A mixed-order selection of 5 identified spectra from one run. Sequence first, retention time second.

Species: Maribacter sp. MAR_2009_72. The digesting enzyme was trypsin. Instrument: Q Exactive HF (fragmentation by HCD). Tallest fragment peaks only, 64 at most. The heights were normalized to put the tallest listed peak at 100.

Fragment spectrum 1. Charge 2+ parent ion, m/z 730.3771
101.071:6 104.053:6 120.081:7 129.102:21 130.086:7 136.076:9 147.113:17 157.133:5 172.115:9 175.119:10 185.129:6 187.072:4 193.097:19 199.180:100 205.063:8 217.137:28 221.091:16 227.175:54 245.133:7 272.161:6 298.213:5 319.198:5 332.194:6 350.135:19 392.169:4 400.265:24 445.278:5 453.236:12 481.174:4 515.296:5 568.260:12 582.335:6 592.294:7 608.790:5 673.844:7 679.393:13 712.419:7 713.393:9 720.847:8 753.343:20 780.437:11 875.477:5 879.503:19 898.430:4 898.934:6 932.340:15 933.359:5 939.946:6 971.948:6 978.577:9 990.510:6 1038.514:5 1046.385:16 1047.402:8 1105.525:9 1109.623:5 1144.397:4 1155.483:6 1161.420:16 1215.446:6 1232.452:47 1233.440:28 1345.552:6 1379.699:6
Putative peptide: ILQN[+0.9840]DFNVDPKR (prob. 90%); alternatively ILQ[+0.9840]NDFNVDPKR (prob. 5%)
Interpreted peaks (top candidate): 101.071 (Imm-Q) | 120.081 (Imm-F) | 175.119 (y1) | 199.180 (a2) | 227.175 (b2) | 400.265 (y3) | 453.236 (b4-NH3) | 515.296 (y4) | 568.260 (b5-NH3) | 608.790 (y10-NH3++) | 673.844 (y11++) | 875.477 (y7) | 990.510 (y8) | 1105.525 (y9)
Eluted at 40.8 min

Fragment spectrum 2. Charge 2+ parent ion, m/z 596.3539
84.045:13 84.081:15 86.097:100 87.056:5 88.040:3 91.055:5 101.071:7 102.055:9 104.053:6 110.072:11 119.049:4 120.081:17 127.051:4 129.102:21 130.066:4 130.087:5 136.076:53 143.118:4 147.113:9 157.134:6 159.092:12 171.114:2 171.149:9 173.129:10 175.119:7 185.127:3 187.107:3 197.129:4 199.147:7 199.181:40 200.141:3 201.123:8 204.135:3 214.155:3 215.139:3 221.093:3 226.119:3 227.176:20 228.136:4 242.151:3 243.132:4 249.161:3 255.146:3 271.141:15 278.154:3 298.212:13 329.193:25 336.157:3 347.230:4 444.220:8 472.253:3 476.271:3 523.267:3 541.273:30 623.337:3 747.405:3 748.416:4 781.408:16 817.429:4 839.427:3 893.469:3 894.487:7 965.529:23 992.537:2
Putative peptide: IIAIGTFESLK (prob. 99%)
Interpreted peaks: 84.045 (Imm-E-H2O) | 84.081 (Imm-K-NH3) | 86.097 (Imm-L/I) | 102.055 (Imm-E) | 120.081 (Imm-F) | 129.102 (y1-H2O) | 130.087 (y1-NH3) | 143.118 (int. IG-CO) | 147.113 (y1) | 157.134 (int. IA-CO) | 171.114 (int. IG) | 173.129 (int. SL-CO) | 185.127 (int. IA) | 199.181 (a2) | 201.123 (int. SL) | 227.176 (b2) | 242.151 (int. AIG) | 298.212 (b3) | 347.230 (y3) | 476.271 (y4) | 623.337 (y5) | 781.408 (y7) | 894.487 (y8) | 965.529 (y9)
Eluted at 58.3 min

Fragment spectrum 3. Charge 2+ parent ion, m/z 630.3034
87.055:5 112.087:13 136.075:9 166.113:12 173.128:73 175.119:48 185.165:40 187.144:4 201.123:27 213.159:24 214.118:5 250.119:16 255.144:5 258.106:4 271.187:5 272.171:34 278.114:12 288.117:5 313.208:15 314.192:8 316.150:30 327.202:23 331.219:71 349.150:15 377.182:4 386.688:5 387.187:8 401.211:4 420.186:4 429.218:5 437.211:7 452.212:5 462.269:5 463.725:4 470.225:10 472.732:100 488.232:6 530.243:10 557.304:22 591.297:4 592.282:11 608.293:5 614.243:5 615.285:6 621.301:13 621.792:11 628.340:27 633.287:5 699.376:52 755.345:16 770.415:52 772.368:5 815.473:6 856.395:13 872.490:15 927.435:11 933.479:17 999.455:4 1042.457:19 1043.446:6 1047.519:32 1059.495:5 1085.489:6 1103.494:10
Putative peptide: SLDATYYDRR (prob. 99%)
Interpreted peaks: 112.087 (Imm-R-NH3) | 136.075 (Imm-Y) | 173.128 (a2) | 175.119 (y1) | 201.123 (b2) | 288.117 (int. DAT) | 313.208 (y2-H2O) | 314.192 (y2-NH3) | 316.150 (b3) | 331.219 (y2) | 386.688 (y5++) | 387.187 (b4) | 429.218 (y3-NH3) | 437.211 (y6++) | 463.725 (y7-H2O++) | 470.225 (b5-H2O) | 472.732 (y7++) | 488.232 (b5) | 530.243 (y8++) | 591.297 (y4-H2O) | 592.282 (y4-NH3) | 621.301 (precursor-H2O++) | 621.792 (precursor-NH3++) | 633.287 (b6-H2O) | 755.345 (y5-NH3) | 772.368 (y5) | 856.395 (y6-NH3) | 927.435 (y7-NH3) | 1042.457 (y8-NH3) | 1085.489 (b9)
Eluted at 36.2 min

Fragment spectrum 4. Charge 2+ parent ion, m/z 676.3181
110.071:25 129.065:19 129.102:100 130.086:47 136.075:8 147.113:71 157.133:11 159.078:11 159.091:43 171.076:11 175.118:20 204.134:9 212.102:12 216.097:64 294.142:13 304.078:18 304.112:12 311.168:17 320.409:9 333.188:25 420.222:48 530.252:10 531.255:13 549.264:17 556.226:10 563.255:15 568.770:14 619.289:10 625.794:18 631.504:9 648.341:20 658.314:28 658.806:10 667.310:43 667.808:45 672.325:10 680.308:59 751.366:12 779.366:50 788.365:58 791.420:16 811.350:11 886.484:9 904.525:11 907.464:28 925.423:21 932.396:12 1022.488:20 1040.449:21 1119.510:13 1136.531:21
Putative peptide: TNNDKVMESWK (prob. 99%)
Interpreted peaks: 129.102 (y1-H2O) | 130.086 (y1-NH3) | 147.113 (y1) | 159.091 (Imm-W) | 216.097 (b2) | 333.188 (y2) | 420.222 (y3) | 531.255 (y4-H2O) | 549.264 (y4) | 556.226 (b5-NH3) | 568.770 (y9++) | 625.794 (y10++) | 667.310 (precursor-H2O++) | 667.808 (precursor-NH3++) | 672.325 (b6) | 680.308 (y5) | 779.366 (y6) | 907.464 (y7) | 932.396 (b8) | 1022.488 (y8) | 1119.510 (y9-NH3) | 1136.531 (y9)
Eluted at 30.5 min

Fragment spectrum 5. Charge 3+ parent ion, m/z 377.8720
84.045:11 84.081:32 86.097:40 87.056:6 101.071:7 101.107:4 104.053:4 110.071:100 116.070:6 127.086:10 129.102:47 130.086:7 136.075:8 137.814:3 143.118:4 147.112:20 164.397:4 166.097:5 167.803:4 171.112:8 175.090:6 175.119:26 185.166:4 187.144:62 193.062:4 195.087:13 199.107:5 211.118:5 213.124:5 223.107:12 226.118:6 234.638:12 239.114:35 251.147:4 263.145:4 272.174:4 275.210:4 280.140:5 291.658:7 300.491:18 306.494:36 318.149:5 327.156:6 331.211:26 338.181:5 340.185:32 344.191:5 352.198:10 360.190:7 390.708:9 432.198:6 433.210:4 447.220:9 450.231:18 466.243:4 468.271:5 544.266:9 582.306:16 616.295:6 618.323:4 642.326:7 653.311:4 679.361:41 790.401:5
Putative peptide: TLHTPGGHGVR (prob. 99%)
Interpreted peaks: 86.097 (Imm-L/I) | 110.071 (Imm-H) | 171.112 (int. TP-CO) | 175.119 (y1) | 187.144 (a2) | 195.087 (int. GH) | 199.107 (int. TP) | 211.118 (int. HT-CO) | 234.638 (y4++) | 239.114 (int. HT) | 263.145 (y5++) | 291.658 (y6++) | 306.494 (y9+++) | 331.211 (y3) | 340.185 (y7++) | 344.191 (y10+++) | 352.198 (b3) | 390.708 (y8++) | 450.231 (y9-H2O++) | 468.271 (y4) | 582.306 (y6) | 679.361 (y7)
Eluted at 17.2 min